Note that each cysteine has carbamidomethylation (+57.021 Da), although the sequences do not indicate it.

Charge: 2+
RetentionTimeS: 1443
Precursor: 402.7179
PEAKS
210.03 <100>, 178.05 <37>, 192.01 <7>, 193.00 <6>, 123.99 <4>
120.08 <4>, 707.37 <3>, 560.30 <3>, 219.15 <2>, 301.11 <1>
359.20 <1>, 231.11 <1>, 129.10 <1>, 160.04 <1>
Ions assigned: y1-H2O at 129.10, b3 at 301.11
Proposed peptides:
* GQDLIMK (about even, 60%)
Neutral mass: 803.421 Da

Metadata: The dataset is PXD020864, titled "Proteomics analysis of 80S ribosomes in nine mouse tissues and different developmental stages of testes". Species sampled: Mus musculus. The sample: material: testis; time: adult; extract: 80S ribosome (monosome) proteins. The proteins underwent trypsin digestion. Instrument: Orbitrap Fusion Lumos (fragmentation by HCD).